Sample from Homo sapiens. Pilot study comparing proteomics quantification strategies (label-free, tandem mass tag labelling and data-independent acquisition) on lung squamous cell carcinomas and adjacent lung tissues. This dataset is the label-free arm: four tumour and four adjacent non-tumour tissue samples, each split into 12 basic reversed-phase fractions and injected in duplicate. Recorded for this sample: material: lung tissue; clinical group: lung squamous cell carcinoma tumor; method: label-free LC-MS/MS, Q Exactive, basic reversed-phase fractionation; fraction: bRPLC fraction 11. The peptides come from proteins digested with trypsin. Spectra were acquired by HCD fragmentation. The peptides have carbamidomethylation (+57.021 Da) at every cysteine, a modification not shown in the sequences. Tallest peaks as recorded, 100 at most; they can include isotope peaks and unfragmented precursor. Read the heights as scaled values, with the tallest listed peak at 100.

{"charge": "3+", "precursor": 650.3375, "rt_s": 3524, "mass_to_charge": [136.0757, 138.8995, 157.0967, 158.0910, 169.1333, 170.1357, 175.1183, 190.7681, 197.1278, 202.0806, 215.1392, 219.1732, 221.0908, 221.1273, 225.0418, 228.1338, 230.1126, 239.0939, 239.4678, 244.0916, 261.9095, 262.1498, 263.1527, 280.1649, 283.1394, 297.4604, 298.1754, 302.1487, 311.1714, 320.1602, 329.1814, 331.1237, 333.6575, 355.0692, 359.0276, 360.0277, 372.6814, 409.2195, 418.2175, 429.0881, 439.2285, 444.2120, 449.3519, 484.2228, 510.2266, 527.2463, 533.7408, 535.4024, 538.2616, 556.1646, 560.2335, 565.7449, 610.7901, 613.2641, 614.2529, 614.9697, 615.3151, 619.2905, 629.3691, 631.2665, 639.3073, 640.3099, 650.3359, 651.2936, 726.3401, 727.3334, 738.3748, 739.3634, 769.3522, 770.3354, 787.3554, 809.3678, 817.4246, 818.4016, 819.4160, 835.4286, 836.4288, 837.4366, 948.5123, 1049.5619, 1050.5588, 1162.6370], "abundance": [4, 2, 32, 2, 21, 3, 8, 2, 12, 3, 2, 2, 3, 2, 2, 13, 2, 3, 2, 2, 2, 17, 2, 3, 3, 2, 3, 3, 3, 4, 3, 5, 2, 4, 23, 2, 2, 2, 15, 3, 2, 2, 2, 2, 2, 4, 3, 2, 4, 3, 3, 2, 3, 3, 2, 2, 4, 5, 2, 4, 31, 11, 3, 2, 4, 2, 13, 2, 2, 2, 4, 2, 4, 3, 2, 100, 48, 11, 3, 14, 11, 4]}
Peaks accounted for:
  175.1183 y1
  262.1498 y2
  538.2616 y4
  639.3073 y5
  320.1602 y5++
  738.3748 y6
  835.4286 y7
  418.2175 y7++
  948.5123 y8
  1049.5619 y9
  1162.6370 y10
  157.0967 b1
  228.1338 b2
  329.1814 b3
  787.3554 b7
  158.0910 y1-NH3
  817.4246 y7-H2O
  818.4016 y7-NH3
  311.1714 b3-H2O
  439.2285 b4-H2O
  527.2463 b5-NH3
  769.3522 b7-H2O
  770.3354 b7-NH3
  650.3359 precursor+++
  169.1333 PV-CO internal
  197.1278 PV internal
  202.0806 SN internal
  215.1392 IT internal
  230.1126 TQ internal
  244.0916 NE internal
  280.1649 PVT-H2O internal
  298.1754 PVT internal
  331.1237 SNE internal
  170.1357 PV-CO internal M+1
  263.1527 y2 M+1
  640.3099 y5 M+1
  836.4288 y7 M+1
  837.4366 y7 M+2
  1050.5588 y9 M+1
Putative IDs:
1) [Carbamyl]-LATQSNEITIPVTFESR (prob. 99%)
Mods: carbamylation on the N-terminus
Formula: C84H137N23O30
Backbone bonds with an ion: 12 of 16
Protein match: Heat shock protein beta-1 (HSPB1, P04792)
Order not shown by the fragments: Q4-E7, F14-E15